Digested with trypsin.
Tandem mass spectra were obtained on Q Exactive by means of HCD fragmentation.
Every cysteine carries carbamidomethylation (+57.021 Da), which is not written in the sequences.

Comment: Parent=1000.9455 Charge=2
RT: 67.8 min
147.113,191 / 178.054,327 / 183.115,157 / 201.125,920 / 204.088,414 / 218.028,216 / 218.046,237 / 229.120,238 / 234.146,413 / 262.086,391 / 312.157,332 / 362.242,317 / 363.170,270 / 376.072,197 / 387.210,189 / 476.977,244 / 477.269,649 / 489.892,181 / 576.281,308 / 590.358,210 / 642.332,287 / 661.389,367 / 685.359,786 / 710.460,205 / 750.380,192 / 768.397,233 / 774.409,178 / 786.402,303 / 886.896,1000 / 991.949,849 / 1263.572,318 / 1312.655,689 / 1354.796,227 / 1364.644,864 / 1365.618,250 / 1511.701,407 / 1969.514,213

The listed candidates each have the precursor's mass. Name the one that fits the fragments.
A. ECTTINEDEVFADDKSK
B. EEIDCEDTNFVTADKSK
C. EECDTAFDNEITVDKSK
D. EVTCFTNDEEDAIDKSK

Choose D, EVTCFTNDEEDAIDKSK.

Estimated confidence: 99%
Interpreted peaks: 147.113 [y1]; 201.125 [a2]; 229.120 [b2]; 234.146 [y2]; 262.086 [int. TC]; 312.157 [b3-H2O]; 362.242 [y3]; 363.170 [int. FTN]; 477.269 [y4]; 590.358 [y5]; 661.389 [y6]; 886.896 [y15(2+)]; 991.949 [p-H2O(2+)]; 1263.572 [y11]; 1364.644 [y12]; 1511.701 [y13]